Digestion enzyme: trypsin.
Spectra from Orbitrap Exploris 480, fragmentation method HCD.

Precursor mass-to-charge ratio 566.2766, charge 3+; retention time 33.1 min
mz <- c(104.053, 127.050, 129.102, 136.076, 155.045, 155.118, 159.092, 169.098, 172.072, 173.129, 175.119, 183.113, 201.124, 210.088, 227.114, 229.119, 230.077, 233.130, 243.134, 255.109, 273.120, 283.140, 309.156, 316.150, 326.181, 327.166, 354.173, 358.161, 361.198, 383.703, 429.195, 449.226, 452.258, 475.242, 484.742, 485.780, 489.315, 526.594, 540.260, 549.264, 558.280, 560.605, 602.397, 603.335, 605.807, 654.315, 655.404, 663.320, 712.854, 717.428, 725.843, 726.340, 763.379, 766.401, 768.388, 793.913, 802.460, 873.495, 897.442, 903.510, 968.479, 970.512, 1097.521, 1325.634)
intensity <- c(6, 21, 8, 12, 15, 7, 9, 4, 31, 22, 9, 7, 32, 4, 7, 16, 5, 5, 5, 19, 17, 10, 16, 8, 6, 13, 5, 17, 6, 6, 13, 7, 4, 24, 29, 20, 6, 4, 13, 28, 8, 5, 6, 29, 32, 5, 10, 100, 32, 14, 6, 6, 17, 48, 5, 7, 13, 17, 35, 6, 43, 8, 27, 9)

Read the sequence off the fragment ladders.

Neutral mass 1695.808 Da (precursor m/z 566.2766, 3+).

The y ions, taken from the C-terminus, build up from water plus a proton (19.018):
y1 175.119: +156.101 = R
y2 361.198: +186.079 = W
y3 475.242: +114.044 = N
y4 603.335: +128.093 = K
y5 766.401: +163.066 = Y
y6 897.442: +131.041 = M
y7 968.479: +71.037 = A
y8 1097.521: +129.042 = E
y10 1325.634: +228.113 = perhaps D + L/I, or E + V, or M + P (order unknown)
Delta (MH+ - last y): 371.18 = an open gap

Starting from a proton (1.007), the b series reads from the N-terminus:
b2 172.072: +171.065 = perhaps G + N (order unknown)
b3 273.120: +101.048 = T

The complement of y 1325.634 lies 99.07 from b 273.120: V

Combined: [gap 171.065]TV[gap 228.113]EAMYKNWR. These steps give only the mass of each gap.

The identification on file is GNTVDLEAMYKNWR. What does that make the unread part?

The gap of 171.065 is GN, calculated 171.064.
The gap of 228.113 is DL, calculated 228.111.
Total: 1695.804 Da calculated, 1695.808 Da from the precursor.

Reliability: 0.99
Peaks accounted for: 104.053: imm. M; 136.076: imm. Y; 155.045: b2-NH3; 159.092: imm. W; 172.072: b2; 173.129: internal-TV-CO; 175.119: y1; 183.113: internal-TV-H2O; 201.124: internal-TV; 229.119: internal-DL; 243.134: internal-LE; 255.109: b3-H2O; 273.120: b3; 316.150: internal-TVD; 354.173: b4-H2O; 358.161: internal-DLE; 361.198: y2; 383.703: y5++; 429.195: internal-DLEA; 449.226: y6++; 475.242: y3; 484.742: y7++; 540.260: y8-H2O++; 549.264: y8++; 560.605: p-NH3+++; 603.335: y4; 605.807: y9++; 654.315: y10-H2O++; 663.320: y10++; 712.854: y11++; 763.379: y12++; 766.401: y5; 897.442: y6; 968.479: y7; 1097.521: y8; 1325.634: y10